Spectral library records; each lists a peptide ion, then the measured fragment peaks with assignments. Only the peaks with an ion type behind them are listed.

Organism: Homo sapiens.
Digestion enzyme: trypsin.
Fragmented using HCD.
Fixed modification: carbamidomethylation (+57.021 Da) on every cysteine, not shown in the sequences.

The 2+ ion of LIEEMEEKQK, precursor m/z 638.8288
129.103, 12 <y1-H2O+>
130.087, 5 <y1-NH3+>
147.113, 8 <y1+>
199.181, 100 <a2+>
215.140, 2 <IE-CO internal>
227.176, 33 <b2+>
241.082, 3 <EE-H2O internal>
243.135, 5 <IE internal>
257.161, 3 <y2-H2O+>
258.145, 9 <y2-NH3+>
259.094, 7 <EE internal>
261.092, 5 <EM internal>
275.172, 9 <y2+>
356.219, 8 <b3+>
390.134, 3 <EEM internal>
403.267, 12 <y3+>
485.263, 3 <b4+>
516.738, 23 <y8-H2O++>
519.174, 3 <EEME internal>
525.744, 15 <y8++>
532.310, 10 <y4+>
582.286, 14 <y9++>
661.356, 14 <y5+>
792.395, 26 <y6+>
903.425, 6 <y7-H2O+>
921.439, 30 <y7+>
1032.474, 17 <y8-H2O+>
1033.462, 9 <y8-NH3+>
1050.481, 92 <y8+>
Match probability: 99%